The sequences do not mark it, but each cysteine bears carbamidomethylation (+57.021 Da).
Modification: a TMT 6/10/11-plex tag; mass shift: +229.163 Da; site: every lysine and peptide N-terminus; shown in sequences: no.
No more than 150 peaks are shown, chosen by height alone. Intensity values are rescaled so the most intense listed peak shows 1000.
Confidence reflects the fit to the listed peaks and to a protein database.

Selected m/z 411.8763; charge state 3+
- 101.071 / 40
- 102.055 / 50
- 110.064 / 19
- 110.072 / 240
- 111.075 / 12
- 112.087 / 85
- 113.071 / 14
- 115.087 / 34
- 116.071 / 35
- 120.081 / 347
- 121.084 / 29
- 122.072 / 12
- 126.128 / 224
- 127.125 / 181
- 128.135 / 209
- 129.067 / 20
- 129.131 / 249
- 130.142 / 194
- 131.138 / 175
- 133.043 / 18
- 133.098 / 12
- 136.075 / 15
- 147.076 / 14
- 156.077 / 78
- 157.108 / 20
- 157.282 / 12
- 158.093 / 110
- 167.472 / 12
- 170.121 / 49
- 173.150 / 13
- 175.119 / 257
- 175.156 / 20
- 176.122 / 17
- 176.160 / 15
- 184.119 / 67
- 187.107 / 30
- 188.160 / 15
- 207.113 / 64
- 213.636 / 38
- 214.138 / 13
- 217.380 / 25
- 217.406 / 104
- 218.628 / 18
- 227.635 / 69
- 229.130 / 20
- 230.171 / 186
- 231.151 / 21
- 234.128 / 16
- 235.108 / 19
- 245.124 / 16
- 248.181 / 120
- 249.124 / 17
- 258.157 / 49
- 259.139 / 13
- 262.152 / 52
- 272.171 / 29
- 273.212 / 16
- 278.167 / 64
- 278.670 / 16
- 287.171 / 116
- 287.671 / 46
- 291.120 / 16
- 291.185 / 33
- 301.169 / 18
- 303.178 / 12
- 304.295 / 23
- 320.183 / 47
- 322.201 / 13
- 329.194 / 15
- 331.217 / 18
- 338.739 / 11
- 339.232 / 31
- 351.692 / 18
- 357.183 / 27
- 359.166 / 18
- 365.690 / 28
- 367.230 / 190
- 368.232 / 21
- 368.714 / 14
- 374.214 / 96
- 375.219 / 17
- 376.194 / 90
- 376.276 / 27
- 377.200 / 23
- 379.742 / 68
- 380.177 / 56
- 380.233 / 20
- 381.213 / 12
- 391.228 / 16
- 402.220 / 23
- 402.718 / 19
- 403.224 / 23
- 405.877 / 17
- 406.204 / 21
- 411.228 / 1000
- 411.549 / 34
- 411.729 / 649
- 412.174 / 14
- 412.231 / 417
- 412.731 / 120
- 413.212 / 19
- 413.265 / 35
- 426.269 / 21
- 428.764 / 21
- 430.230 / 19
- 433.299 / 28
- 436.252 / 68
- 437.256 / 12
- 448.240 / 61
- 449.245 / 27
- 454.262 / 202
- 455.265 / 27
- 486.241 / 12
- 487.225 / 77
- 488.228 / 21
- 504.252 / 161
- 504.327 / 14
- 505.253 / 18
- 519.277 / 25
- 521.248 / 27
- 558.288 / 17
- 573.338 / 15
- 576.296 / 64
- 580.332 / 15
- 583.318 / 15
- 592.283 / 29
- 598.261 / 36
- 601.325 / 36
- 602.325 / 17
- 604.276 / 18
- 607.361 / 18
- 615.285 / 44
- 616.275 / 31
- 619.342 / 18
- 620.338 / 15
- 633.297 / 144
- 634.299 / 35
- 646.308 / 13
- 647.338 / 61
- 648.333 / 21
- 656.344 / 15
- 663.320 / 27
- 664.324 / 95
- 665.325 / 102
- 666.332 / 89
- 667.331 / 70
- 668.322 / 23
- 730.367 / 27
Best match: HSFEQNSR
Estimated probability: 0.99
Modifications: only the fixed ones
Molecular formula: C49[13C]4H81N16[15N]O17
Monoisotopic mass: 1232.6101 Da
Precursor mass error: -2.4 ppm
Bonds covered: 7 of 7
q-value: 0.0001
Matched peaks:
m/z 101.071: Q immonium
m/z 102.055: E immonium
m/z 110.072: H immonium
m/z 111.075: H immonium 13C
m/z 112.087: R-NH3 immonium
m/z 120.081: F immonium
m/z 121.084: F immonium 13C
m/z 126.128: reporter
m/z 127.125: reporter
m/z 128.135: reporter
m/z 129.131: reporter
m/z 130.142: reporter
m/z 131.138: reporter
m/z 157.108: y1-H2O
m/z 158.093: y1-NH3
m/z 175.119: y1
m/z 176.122: y1 13C
m/z 184.119: b1++
m/z 207.113: int SF-CO
m/z 218.628: b2-H2O++
m/z 227.635: b2++
m/z 230.171: tag ion
m/z 235.108: int SF
m/z 245.124: y2-NH3
m/z 262.152: y2
m/z 301.169: b3++
m/z 339.232: a1
m/z 359.166: y3-NH3
m/z 365.690: b4++
m/z 367.230: b1
m/z 368.232: b1 13C
m/z 376.194: y3
m/z 377.200: y3 13C
m/z 405.877: precursor-H2O+++
m/z 406.204: precursor-NH3+++
m/z 426.269: a2
m/z 436.252: b2-H2O
m/z 437.256: b2-H2O 13C
m/z 454.262: b2
m/z 455.265: b2 13C
m/z 486.241: y4-H2O
m/z 487.225: y4-NH3
m/z 488.228: y4-NH3 13C
m/z 504.252: y4
m/z 505.253: y4 13C
m/z 521.248: b7-H2O++
m/z 573.338: a3
m/z 583.318: b3-H2O
m/z 601.325: b3
m/z 602.325: b3 13C
m/z 615.285: y5-H2O
m/z 616.275: y5-NH3
m/z 633.297: y5
m/z 634.299: y5 13C
m/z 730.367: b4

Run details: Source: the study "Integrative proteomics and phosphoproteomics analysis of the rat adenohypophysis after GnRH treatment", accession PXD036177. The sample was sourced from Rattus norvegicus. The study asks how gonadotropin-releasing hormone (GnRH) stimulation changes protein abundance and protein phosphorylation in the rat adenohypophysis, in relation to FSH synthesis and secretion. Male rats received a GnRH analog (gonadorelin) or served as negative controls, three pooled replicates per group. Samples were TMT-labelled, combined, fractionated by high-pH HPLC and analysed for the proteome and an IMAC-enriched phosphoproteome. Sample conditions: material: adenohypophysis; multiplexed conditions: negative control and GnRH (gonadorelin) treated. The protease here was trypsin. Precursors were fragmented using HCD; instrument: Q Exactive HF.